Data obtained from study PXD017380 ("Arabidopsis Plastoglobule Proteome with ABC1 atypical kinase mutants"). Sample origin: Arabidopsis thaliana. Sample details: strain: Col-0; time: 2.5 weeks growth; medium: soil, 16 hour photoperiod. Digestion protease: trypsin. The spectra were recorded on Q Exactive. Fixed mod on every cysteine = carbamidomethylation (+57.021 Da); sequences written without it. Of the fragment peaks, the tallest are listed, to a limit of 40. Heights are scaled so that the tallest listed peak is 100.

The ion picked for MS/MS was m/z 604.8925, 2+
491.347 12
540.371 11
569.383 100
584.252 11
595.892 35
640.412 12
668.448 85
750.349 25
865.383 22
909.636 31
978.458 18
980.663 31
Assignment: EVALKVPVVVR
Assignment confidence: 0.99
PTMs: none
Precursor mass error: +4.3 ppm
Matched intensity: 77%
Cleavages seen: 5 of 10
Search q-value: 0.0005
Residues whose order the peaks leave open: L4-K5, P7-R11
Identified fragments: 540.371 [y10 2+]; 569.383 [y5]; 595.892 [p-H2O 2+]; 640.412 [b6]; 668.448 [y6]; 909.636 [y8]; 980.663 [y9]